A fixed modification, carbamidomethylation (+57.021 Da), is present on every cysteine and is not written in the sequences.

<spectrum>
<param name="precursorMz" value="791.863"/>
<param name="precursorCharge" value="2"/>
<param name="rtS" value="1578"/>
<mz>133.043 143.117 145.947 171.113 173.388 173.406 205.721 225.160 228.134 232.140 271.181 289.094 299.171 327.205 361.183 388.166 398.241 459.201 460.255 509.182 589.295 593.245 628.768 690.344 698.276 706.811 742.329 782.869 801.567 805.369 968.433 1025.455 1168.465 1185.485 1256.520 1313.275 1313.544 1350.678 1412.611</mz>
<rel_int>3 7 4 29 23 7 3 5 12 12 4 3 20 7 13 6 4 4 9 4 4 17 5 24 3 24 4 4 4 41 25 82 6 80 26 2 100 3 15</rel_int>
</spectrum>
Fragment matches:
mz,ion
133.043,immonium C(cam)
143.117,a2
171.113,b2
228.134,internal AVG
232.140,y2
299.171,internal AVGA
327.205,b4
361.183,y3
388.166,internal VGAC
398.241,b5
460.255,y4
589.295,y5
593.245,y10++
628.768,y11++
690.344,y6
706.811,y13++
742.329,y14++
805.369,y7
968.433,y8
1025.455,y9
1168.465,y10-NH3
1185.485,y10
1256.520,y11
1313.544,y12
1412.611,y13
Top hit: VAVGACGYDTEVQ(+0.98)GR
Confidence: 99%
Elemental formula: C65H103N19O25S
Calculated mass: 1581.7093 Da
Intensity explained: 89%
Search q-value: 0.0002
Source protein: dTDP-glucose 4,6-dehydratase (rfbB, A0A0D8FUD2)
Organism: Ferrimicrobium acidiphilum
Precursor neutral mass: 1581.711 Da
Residues whose order the peaks leave open: G14-R15

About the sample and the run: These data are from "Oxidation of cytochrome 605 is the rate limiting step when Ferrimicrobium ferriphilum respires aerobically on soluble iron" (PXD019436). The sample was obtained from Ferrimicrobium acidiphilum DSM 19497. Experimental condition: run type: fraction series; strain: DSM 19497; material: cells; fraction: basic reverse phase fraction 04. Protease: trypsin. Note that the data were acquired on Orbitrap Fusion with HCD fragmentation.